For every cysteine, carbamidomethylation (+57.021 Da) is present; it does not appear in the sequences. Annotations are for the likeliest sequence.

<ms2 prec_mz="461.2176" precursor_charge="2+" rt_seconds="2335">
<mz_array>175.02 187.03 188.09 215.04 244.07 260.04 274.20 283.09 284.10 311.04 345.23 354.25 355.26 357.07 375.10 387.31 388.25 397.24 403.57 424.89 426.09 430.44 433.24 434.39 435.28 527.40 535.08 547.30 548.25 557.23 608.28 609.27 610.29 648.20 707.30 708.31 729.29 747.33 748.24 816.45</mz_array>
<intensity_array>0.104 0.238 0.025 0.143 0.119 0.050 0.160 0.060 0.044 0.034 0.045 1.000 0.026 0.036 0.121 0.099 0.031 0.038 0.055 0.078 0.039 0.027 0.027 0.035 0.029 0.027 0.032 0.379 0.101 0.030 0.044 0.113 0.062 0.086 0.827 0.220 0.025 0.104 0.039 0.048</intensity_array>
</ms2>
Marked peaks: 175.02: y1 +R; 274.20: y2 +V; 387.31: y3 +L; 547.30: y4 +C; 707.30: y5 +C; 354.25: y5^2; 215.04: b2 +DV; 375.10: b3 +C; 535.08: b4 +C; 648.20: b5 +L; 747.33: b6 +V; 357.07: b3-18; 729.29: b6-18; 187.03: a2; 388.25: y3 M+1; 548.25: y4 M+1; 708.31: y5 M+1; 748.24: b6 M+1
Best hit: DVCCLVR
Certainty: 99%
Modified residues: only the fixed ones; Molecular formula: C36H64N12O12S2; Matched intensity: 78%; Protein's organism: Trypanosoma cruzi; Precursor neutral mass: 920.421 Da; Order not shown by the fragments: D1-V2

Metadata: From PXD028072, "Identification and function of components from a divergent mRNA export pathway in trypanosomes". This one is from Trypanosoma cruzi Dm28c. The sample: strain: Dm28c; genotype: wild type. Digested with trypsin. The experiment used LTQ Orbitrap XL ETD as its mass spectrometer. Fragment tolerance: 0.5 m/z.